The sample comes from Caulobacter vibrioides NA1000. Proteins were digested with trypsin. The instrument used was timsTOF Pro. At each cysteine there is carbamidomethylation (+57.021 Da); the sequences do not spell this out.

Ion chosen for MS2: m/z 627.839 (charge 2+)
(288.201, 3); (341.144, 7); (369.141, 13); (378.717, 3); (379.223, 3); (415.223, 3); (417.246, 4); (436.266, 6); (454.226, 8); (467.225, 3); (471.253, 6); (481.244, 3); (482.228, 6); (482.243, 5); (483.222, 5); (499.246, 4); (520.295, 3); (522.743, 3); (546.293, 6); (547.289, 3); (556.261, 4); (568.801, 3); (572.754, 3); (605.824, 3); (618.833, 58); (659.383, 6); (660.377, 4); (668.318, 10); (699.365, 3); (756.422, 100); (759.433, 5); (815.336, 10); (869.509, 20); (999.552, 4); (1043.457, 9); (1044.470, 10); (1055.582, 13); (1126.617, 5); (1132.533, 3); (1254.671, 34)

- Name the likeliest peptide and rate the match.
  QAGELPLEEIR, 99%

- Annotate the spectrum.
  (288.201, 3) y2; (341.144, 7) none; (369.141, 13) b4-17; (378.717, 3) y6(2+); (379.223, 3) none; (415.223, 3) none; (417.246, 4) y3; (436.266, 6) none; (454.226, 8) none; (467.225, 3) none; (471.253, 6) none; (481.244, 3) b5-18; (482.228, 6) b5-17; (482.243, 5) none; (483.222, 5) none; (499.246, 4) b5; (520.295, 3) none; (522.743, 3) none; (546.293, 6) y4; (547.289, 3) none; (556.261, 4) none; (568.801, 3) none; (572.754, 3) none; (605.824, 3) none; (618.833, 58) precursor-18(2+); (659.383, 6) y5; (660.377, 4) none; (668.318, 10) none; (699.365, 3) none; (756.422, 100) y6; (759.433, 5) none; (815.336, 10) none; (869.509, 20) y7; (999.552, 4) none; (1043.457, 9) none; (1044.470, 10) none; (1055.582, 13) y9; (1126.617, 5) y10; (1132.533, 3) none; (1254.671, 34) precursor

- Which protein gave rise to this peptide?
  Uncharacterized protein (CCNA_01024, A0A0H3C8F9), residues 69 to 79.

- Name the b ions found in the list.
  b5.

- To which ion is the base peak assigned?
  The peak at m/z 756.422 is the ion y6, which here means the last 6 residues (PLEEIR), charge 1+.